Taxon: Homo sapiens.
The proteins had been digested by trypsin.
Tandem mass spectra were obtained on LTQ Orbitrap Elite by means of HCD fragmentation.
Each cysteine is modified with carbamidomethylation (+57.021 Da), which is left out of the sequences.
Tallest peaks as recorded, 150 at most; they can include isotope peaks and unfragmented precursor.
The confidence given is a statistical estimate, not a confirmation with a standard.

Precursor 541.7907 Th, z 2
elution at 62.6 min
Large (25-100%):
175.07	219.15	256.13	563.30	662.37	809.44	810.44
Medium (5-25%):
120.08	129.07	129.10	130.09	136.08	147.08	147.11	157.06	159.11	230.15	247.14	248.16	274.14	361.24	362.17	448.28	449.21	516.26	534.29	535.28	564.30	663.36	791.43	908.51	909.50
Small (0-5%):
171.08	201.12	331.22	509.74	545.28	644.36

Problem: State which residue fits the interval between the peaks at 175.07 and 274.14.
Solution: The gap is 99.07, which matches valine (V), residue mass 99.07.

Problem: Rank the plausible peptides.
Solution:
1. SSVFVDSLTK	almost certain, 99%

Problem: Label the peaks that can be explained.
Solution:
120.08 → imm F
129.10 → y1-H2O
130.09 → y1-NH3
147.08 → a2
147.11 → y1
157.06 → b2-H2O
175.07 → b2
201.12 → internal SL
219.15 → internal VF-CO
230.15 → y2-H2O
247.14 → internal VF
248.16 → y2
256.13 → b3-H2O
274.14 → b3
361.24 → y3
448.28 → y4
449.21 → internal FVDS
563.30 → y5
644.36 → y6-H2O
662.37 → y6
791.43 → y7-H2O
809.44 → y7
810.44 → y7 M+1
908.51 → y8

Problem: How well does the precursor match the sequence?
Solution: We calculate m/z 541.7900, so the error is +1.2 ppm.